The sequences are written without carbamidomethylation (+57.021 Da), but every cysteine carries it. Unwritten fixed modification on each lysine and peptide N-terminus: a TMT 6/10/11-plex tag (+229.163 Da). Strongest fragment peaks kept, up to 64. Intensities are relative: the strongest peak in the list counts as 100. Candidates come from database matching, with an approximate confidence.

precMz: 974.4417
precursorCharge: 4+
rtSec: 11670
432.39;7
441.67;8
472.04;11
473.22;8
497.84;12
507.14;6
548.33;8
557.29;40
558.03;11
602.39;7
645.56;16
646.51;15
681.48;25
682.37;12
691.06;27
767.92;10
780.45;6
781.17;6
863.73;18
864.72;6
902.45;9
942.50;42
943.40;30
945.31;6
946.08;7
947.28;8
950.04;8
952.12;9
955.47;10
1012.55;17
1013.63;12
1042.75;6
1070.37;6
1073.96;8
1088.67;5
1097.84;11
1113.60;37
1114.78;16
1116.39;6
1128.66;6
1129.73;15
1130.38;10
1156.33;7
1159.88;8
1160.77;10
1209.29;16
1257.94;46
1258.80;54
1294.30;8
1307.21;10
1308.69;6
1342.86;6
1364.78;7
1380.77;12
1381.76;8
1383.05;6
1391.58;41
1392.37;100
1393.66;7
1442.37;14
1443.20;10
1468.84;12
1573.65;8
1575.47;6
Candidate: GPSPLVTMTPAVPAVT(ph)PVDEESS(ph)DGEPDQEAVQR
How sure: 40%
Alternative assignments: GPSPLVTMTPAVPAVT(ph)PVDEES(ph)SDGEPDQEAVQR (30%); GPSPLVTMTPAVPAVTPVDEES(ph)S(ph)DGEPDQEAVQR (15%)
The fragments leave the site open.
Source protein: Serine/threonine-protein kinase SIK3 (Sik3, Q6P4S6)
Fragment ions (first sequence):
| m/z | ion |
|---|---|
| 602.39 | y5 |
| 942.50 | y8 |
| 1128.66 | y10 |
| 1257.94 | y22++ |
| 1391.58 | y25++ |
| 1442.37 | y26++ |
| 681.48 | b5 |
| 780.45 | b6 |
| 1012.55 | b8 |
| 1113.60 | b9 |
| 557.29 | b9++ |
| 1380.77 | b12 |
| 691.06 | b12++ |
| 1160.77 | y21-H3PO4++ |
| 1258.80 | y23-H3PO4++ |
| 1294.30 | y24-H3PO4++ |
| 1209.29 | y22-H3PO4++ or y21++ |
| 950.04 | precursor-H3PO4++++ |
| 682.37 | b5 13C |
| 943.40 | y8 13C |
| 1013.63 | b8 13C |
| 1114.78 | b9 13C |
| 1381.76 | b12 13C |

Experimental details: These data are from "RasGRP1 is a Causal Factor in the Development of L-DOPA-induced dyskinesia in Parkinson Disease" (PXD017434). The sample comes from Mus musculus. Sample conditions: material: striatum; treatment: L-DOPA; extract: phosphopeptide enrichment (Fe-NTA). Enzymatic digestion was performed using trypsin. Mass spectrometer: Orbitrap Fusion. Fragmentation method: CID. Expect fragment mass errors of up to 0.5 m/z.